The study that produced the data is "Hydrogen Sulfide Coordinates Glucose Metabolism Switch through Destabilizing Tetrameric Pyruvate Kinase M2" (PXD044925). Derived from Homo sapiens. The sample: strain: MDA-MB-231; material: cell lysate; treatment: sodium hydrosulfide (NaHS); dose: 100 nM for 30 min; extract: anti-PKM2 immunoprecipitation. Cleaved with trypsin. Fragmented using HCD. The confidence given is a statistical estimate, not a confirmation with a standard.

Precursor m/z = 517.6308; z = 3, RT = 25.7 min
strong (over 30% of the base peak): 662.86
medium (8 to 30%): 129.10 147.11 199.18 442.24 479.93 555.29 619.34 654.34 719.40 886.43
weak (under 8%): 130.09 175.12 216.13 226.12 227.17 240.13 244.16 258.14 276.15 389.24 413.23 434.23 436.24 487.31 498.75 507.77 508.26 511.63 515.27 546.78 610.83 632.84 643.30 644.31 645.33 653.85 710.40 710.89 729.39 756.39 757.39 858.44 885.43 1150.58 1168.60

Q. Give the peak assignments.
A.
175.12	y1
199.18	a2
216.13	internal-SK
227.17	b2
244.16	y4²⁺
413.23	y10³⁺
434.23	y7²⁺
442.24	y11³⁺
479.93	y12³⁺
487.31	y4
498.75	y8²⁺
511.63	prec-H2O³⁺
546.78	y9-NH3²⁺
555.29	y9²⁺
610.83	b11²⁺
619.34	y10²⁺
653.85	y11-H2O²⁺
654.34	y11-NH3²⁺
662.86	y11²⁺
710.40	y12-H2O²⁺
710.89	y12-NH3²⁺
719.40	y12²⁺

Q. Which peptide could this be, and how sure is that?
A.
1) IISKIENHEGVRR [0.99]